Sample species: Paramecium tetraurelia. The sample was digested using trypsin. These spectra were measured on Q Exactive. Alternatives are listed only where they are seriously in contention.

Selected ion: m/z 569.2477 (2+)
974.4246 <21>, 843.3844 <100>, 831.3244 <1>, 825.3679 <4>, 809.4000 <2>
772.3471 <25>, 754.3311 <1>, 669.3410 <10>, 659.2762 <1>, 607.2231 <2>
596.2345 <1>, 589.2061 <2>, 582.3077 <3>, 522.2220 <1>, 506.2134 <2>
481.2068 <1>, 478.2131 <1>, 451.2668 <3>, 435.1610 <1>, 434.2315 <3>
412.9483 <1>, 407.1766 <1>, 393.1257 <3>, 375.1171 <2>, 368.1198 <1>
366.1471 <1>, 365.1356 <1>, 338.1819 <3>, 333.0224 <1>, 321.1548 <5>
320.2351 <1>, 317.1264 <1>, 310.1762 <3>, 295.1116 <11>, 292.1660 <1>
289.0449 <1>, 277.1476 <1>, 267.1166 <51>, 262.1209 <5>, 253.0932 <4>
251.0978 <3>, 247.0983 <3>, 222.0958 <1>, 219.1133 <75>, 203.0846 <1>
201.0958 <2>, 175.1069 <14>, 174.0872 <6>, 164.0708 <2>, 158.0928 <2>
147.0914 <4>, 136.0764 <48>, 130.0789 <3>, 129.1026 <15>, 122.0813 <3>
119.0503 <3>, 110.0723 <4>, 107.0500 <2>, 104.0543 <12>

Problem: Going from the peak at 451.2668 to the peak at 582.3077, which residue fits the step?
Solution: Gap: 131.0409 | Match: methionine (M) | Residue mass: 131.0405

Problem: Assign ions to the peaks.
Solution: 338.18 is y2, 451.27 is y3, 582.31 is y4, 669.34 is y5, 772.35 is y6, 843.38 is y7, 974.42 is y8, 295.11 is b2, 366.15 is b3, 158.09 is y1-NH3, 321.15 is y2-NH3, 754.33 is y6-H2O, 825.37 is y7-H2O, 267.12 is a2, 203.08 is int. MA, 393.13 is int. MACS, 104.05 is immonium M, 136.08 is immonium Y

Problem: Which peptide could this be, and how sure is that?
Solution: YMACSMLYR [0.99]

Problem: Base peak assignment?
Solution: m/z: 843.3844 | Ion: y7 | Description: the last 7 residues (ACSMLYR), charge 1+

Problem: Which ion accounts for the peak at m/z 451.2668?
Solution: The peak at m/z 451.2668 is assigned to y3, which represents the last 3 residues (LYR), charge 1+.